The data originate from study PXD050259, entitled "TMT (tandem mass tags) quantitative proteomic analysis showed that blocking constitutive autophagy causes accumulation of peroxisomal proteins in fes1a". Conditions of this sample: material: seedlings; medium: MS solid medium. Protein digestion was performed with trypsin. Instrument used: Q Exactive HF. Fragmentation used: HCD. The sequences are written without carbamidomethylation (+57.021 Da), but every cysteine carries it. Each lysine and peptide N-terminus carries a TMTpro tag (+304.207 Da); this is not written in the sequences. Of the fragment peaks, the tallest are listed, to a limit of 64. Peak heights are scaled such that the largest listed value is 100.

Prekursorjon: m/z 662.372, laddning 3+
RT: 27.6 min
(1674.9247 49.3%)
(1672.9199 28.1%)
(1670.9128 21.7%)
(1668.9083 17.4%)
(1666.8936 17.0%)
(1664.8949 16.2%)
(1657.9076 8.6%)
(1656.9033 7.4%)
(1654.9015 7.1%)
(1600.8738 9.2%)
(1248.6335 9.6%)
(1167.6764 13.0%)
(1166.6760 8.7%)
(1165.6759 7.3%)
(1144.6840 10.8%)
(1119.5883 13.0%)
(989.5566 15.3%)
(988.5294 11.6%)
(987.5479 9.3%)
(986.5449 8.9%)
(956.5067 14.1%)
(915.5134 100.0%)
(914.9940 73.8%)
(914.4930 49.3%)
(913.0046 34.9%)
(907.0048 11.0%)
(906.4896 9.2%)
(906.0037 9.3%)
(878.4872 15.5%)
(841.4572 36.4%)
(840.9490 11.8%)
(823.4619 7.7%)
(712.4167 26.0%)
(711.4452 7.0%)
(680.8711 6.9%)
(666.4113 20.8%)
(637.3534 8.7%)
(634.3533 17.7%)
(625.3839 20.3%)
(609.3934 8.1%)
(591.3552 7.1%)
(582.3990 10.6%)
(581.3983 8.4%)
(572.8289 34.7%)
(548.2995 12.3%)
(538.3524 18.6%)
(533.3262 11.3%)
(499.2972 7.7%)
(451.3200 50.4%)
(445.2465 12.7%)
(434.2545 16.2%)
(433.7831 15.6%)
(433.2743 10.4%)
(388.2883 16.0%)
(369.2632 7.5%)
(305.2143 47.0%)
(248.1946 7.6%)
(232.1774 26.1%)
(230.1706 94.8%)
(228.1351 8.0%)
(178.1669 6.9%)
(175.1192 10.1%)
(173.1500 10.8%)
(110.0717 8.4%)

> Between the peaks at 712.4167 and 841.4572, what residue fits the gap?
The spacing comes out at 129.0405. That corresponds to glutamate (E), residue mass 129.0426.

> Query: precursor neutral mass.
It is 1984.094 Da, since (m/z − 1.00728) × 3 gives that value.

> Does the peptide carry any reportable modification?
No modification to report.

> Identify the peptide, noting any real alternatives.
KEYDESSSK
Probability correct: 99%

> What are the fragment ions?
tag ion	305.21
b1++	369.26
b2++	433.78
y1	451.32
y2	538.35
b4++	572.83
y3	625.38
b5++	637.35
b6++	680.87
y4	712.42
y5	841.46

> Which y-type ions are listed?
y1, y2, y3, y4 and y5.